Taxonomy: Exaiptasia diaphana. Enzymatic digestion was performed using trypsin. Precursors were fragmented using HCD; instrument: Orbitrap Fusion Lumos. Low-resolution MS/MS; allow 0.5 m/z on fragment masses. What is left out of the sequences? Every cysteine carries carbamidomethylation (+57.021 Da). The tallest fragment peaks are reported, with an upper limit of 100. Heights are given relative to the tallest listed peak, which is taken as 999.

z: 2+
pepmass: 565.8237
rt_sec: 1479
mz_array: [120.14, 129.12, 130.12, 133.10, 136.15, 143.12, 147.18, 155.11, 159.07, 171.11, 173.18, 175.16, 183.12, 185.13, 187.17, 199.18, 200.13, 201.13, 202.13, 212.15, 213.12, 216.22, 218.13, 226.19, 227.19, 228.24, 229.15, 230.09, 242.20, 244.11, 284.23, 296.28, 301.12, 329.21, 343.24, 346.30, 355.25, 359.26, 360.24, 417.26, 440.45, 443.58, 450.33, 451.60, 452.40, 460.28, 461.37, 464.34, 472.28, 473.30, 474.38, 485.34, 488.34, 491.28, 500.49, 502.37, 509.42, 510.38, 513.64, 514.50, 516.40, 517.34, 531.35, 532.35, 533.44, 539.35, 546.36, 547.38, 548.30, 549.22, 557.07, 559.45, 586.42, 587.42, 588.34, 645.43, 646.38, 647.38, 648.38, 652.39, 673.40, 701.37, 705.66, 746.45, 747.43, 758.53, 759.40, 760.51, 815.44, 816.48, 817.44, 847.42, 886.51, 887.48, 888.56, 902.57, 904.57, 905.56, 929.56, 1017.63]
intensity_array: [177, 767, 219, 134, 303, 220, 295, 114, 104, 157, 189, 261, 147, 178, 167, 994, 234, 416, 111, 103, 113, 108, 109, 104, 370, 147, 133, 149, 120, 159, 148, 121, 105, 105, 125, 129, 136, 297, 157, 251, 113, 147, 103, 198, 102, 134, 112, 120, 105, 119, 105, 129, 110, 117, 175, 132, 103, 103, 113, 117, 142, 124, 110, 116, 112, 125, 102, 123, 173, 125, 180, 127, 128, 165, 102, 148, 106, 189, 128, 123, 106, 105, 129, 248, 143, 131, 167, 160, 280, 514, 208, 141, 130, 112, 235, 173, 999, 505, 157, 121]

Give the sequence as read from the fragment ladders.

The precursor is at m/z 565.8237, its charge is 2+, and its neutral mass is 1129.633 Da.

y ions, from the C-terminus, starting at water plus a proton (19.018):
y1 147.18: +128.16 = K/Q
y2 218.13: +70.95 = A
y3 346.30: +128.17 = K/Q
y4 417.26: +70.96 = A
y5 516.40: +99.14 = V
y6 645.43: +129.03 = E
y7 746.45: +101.02 = T
y8 847.42: +100.97 = T
y9 904.57: +57.15 = G
y10 1017.63: +113.06 = L/I
MH+ - last y ion: 113.01 = L/I

b series, read from the N-terminus, beginning at a proton (1.007):
b2 227.19: +226.18 = a gap that may be E + P, or L/I + L/I (this step gives no order)
b3 284.23: +57.04 = G

This spectrum was matched to LLGTTEVAQAK, which has a computed mass of 1129.634 Da. Telling L from I or K from Q takes more than these masses.

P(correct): 99%
What each peak is: [(904.57, "y9+"), (199.18, "a2+"), (129.12, "y1-H2O+"), (905.56, "y9+ iso1"), (201.13, "y2-NH3+"), (227.19, "b2+"), (147.18, "y1+"), (417.26, "y4+"), (746.45, "y7+"), (557.07, "precursor-H2O++"), (645.43, "y6+"), (284.23, "b3+"), (747.43, "y7+ iso1"), (516.40, "y5+"), (847.42, "y8+"), (886.51, "y9-H2O+"), (346.30, "y3+"), (1017.63, "y10+"), (218.13, "y2+"), (329.21, "y3-NH3+")]